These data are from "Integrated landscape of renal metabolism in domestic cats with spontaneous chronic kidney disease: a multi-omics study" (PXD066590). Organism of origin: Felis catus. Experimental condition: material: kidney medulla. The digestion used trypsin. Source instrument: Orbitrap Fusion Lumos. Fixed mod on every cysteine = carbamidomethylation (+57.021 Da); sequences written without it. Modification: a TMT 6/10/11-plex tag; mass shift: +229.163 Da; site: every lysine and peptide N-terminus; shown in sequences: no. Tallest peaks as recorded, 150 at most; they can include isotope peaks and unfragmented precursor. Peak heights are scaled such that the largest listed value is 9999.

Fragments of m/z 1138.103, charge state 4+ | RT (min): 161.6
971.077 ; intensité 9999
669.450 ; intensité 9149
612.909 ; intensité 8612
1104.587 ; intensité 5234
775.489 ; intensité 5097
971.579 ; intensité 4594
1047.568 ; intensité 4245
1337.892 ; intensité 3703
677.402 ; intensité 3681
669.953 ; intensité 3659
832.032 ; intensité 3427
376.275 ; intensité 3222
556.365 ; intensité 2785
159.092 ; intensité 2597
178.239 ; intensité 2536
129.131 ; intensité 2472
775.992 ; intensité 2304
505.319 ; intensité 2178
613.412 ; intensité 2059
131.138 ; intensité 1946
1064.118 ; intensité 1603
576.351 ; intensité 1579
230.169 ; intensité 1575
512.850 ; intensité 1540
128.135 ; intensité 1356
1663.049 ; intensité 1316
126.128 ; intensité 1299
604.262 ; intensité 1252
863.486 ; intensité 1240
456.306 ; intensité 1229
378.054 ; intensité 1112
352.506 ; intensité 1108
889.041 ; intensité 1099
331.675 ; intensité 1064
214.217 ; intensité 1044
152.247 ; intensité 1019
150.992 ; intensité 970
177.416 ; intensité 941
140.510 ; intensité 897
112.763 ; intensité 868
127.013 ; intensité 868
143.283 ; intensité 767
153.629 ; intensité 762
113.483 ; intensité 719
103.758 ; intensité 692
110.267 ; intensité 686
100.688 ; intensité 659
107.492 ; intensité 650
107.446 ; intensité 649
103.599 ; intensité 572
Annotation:
376.275	y1 +K
505.319	y2 +E
576.351	y3 +A
677.402	y4 +T
863.486	y5 +W
1047.568	y7 +PS
1104.587	y8 +G
456.306	b5(2+)
512.850	b6(2+) +L
556.365	b7(2+) +S
612.909	b8(2+) +L
1337.892	b9 +L
669.450	b9(2+)
775.489	b11(2+) +PD
1663.049	b12 +I
832.032	b12(2+)
971.077	b14(2+) +YD
1064.118	b15(2+) +W
604.262	int PDIYD
159.092	Imm-W
230.169	whole tag
126.128	tag reporter
128.135	tag reporter
129.131	tag reporter
131.138	tag reporter
613.412	b8(2+) isotope
669.953	b9(2+) isotope
775.992	b11(2+) isotope
971.579	b14(2+) isotope
Putative peptide: GGKPLLSLLPDIYDWPVATENWEQTYGPSWTAEK
Confidence in the match: 90%
Modifications: only the fixed ones
Formula: C204[13C]12H321N44[15N]3O60
Explained intensity: 83%
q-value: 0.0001
From protein: Neprilysin (MME, A0ABI7WS94)
Organism: Felis catus